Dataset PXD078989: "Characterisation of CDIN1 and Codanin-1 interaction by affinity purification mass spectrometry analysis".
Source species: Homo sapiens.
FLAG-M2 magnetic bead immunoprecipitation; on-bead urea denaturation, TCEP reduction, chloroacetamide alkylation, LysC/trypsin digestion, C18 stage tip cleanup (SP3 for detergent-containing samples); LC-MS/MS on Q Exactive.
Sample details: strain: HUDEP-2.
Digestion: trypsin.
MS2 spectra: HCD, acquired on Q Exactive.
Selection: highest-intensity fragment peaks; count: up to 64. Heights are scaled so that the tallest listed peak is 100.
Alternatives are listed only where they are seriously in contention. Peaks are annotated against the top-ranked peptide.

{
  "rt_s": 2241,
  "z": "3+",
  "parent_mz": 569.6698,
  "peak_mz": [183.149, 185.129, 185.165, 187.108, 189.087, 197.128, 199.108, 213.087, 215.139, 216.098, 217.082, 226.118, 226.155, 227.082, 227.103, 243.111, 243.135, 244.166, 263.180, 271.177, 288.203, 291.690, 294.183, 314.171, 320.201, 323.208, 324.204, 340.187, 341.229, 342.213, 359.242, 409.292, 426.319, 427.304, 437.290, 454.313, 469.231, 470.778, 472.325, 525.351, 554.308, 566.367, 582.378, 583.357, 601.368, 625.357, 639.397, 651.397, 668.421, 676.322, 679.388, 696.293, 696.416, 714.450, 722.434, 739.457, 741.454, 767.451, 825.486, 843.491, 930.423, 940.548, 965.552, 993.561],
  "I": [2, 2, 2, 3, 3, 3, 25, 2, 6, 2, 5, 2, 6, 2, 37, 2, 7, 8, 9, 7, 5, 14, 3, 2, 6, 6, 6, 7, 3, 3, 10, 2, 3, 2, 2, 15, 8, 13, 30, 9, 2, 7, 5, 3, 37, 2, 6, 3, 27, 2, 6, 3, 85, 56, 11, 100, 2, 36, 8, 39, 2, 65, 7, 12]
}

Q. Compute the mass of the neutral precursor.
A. The calculation (m/z − 1.00728) × 3 returns 1705.988 Da.

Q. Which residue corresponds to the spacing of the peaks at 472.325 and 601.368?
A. For a gap of 129.043, the match is glutamate (E), with residue mass 129.043.

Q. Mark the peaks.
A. 739.457 a_9; 696.416 b_8; 940.548 y_8; 714.450 y_6; 843.491 y_7; 601.368 y_5; 227.103 PE internal; 767.451 b_9; 472.325 y_4; 668.421 a_8; 199.108 PE-CO internal; 454.313 b_4; 291.690 b_6 2+; 470.778 y_8 2+; 993.561 b_11; 359.242 y_3; 263.180 b_5 2+; 525.351 b_5; 825.486 y_7-H2O; 469.231 PEIE internal; 340.187 PEI internal; 243.135 EI internal; 271.177 y_2-NH3; 965.552 a_11; 679.388 b_8-NH3; 639.397 b_7; 324.204 b_3-NH3; 215.139 EI-CO internal; 320.201 b_7 2+; 582.378 b_6; 288.203 y_2; 342.213 y_3-NH3; 583.357 y_5-H2O; 426.319 a_4; 341.229 b_3; 185.129 AL internal; 243.111 AGGG internal; 226.118 GAP internal; 554.308 y_11-H2O 2+; 314.171 ELA internal; 437.290 b_4-NH3

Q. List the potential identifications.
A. RALIAGGGAPEIELALR
Assignment confidence: 0.99

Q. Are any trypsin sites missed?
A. It contains 1, located after R1.

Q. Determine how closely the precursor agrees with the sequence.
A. With a calculated m/z of 569.6686, the error comes to +2.1 ppm.

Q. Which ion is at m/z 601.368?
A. m/z: 601.368 | Ion: y_5 | Description: the last 5 residues (ELALR), charge 1+

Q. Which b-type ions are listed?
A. b3, b4, b5, b6, b7, b8, b9 and b11.